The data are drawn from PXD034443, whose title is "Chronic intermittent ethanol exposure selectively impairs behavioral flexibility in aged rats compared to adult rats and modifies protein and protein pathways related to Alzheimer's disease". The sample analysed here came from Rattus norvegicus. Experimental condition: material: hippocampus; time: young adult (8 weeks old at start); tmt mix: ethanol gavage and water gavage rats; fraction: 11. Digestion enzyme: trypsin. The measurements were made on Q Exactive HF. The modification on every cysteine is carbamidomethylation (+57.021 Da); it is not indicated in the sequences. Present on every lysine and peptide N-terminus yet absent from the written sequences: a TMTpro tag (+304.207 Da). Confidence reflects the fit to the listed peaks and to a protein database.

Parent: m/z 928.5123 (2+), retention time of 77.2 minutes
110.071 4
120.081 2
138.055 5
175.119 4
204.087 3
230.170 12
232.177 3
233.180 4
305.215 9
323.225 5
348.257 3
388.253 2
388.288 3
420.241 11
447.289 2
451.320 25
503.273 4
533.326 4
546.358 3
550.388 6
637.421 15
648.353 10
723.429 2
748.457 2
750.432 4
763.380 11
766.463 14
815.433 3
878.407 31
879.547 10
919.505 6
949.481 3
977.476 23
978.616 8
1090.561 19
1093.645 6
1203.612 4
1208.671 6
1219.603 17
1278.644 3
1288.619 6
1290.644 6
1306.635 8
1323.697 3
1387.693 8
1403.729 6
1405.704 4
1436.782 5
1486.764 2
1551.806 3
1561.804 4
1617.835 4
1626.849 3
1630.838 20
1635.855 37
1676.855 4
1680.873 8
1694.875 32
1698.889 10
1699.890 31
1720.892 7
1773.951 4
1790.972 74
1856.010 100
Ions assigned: y1 = 451.32 | y2 = 550.39 | y3 = 637.42 | y4 = 766.46 | y5 = 879.55 | y6 = 978.62 | y7 = 1093.65 | y8 = 1208.67 | y9 = 1323.70 | y10 = 1436.78 | b1 = 420.24 | b2 = 533.33 | b3 = 648.35 | b4 = 763.38 | b5 = 878.41 | b6 = 977.48 | b7 = 1090.56 | b8 = 1219.60 | b9 = 1306.64 | b10 = 1405.70 | y4-18 = 748.46 | b9-18 = 1288.62 | b10-18 = 1387.69 | a6 = 949.48 | a9 = 1278.64 | prec-18(2+) = 919.51 | prec = 1856.01 | tag ion = 305.22
First choice: DLDDDVIESVK (99%)
Chemical formula: C68[13C]14H136N14[15N]4O29 | Matched intensity: 53% | Source protein: Sodium-dependent neutral amino acid transporter B(0)AT2 (Slc6a15, Q08469) | Residues: 11-21 | Neutral mass: 1855.010 Da | Stretches of unproven order: none